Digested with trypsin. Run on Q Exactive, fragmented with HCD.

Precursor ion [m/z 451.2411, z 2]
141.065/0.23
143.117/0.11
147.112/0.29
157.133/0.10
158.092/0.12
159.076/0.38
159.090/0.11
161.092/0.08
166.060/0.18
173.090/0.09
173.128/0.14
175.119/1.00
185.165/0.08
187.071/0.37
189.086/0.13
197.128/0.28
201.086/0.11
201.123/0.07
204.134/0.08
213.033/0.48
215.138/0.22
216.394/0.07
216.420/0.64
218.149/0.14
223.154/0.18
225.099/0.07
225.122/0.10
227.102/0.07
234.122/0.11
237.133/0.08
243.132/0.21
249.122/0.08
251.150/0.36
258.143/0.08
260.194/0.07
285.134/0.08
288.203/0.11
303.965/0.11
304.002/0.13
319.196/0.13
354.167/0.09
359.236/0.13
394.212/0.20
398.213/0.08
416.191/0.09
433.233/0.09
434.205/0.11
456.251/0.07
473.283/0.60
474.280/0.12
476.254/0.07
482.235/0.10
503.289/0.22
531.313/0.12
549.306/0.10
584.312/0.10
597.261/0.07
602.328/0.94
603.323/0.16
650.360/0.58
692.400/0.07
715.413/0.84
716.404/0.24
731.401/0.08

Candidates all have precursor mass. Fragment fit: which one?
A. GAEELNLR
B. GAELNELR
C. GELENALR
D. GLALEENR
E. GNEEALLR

GELENALR (C). Ion types: b and y; matched: 2 for A, 2 for B, 7 for C, 1 for D and 2 for E.

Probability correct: 99%
Fragment annotation: 158.092 = y1-NH3 | 159.076 = a2 | 175.119 = y1 | 187.071 = b2 | 288.203 = y2 | 359.236 = y3 | 473.283 = y4 | 584.312 = y5-H2O | 602.328 = y5 | 715.413 = y6